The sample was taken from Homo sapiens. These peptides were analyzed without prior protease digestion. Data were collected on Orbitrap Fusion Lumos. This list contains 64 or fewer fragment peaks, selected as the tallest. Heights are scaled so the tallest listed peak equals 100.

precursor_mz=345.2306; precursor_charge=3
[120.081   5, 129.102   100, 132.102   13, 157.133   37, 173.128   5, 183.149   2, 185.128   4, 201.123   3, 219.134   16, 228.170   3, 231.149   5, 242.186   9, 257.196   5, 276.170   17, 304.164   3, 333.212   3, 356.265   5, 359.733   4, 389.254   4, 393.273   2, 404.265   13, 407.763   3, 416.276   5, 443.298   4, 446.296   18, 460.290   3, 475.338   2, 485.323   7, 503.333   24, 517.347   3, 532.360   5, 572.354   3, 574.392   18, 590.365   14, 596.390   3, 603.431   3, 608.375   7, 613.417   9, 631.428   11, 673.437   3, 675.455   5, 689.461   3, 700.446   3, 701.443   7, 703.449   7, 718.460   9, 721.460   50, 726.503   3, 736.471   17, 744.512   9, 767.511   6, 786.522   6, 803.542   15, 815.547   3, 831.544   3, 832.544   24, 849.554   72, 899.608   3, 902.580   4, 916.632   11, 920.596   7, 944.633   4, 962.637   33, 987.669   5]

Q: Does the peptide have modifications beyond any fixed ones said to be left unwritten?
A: None.

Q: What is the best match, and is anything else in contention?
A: ALKFKKVSL (99%)

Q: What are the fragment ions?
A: 120.081 = imm(F); 132.102 = y(1); 157.133 = a(2); 185.128 = b(2); 201.123 = y(2)-H2O; 219.134 = y(2); 228.170 = internal KV; 242.186 = internal LK; 257.196 = internal KK; 276.170 = internal KF; 356.265 = internal KKV; 389.254 = internal LKF; 404.265 = internal KFK; 416.276 = y(7)-H2O++; 443.298 = internal KKVS; 446.296 = y(4); 460.290 = b(4); 503.333 = internal FKKV; 517.347 = internal LKFK; 532.360 = internal KFKK; 574.392 = y(5); 703.449 = y(6)-H2O; 721.460 = y(6); 815.547 = b(7); 831.544 = y(7)-H2O; 849.554 = y(7); 902.580 = b(8); 944.633 = y(8)-H2O; 962.637 = y(8)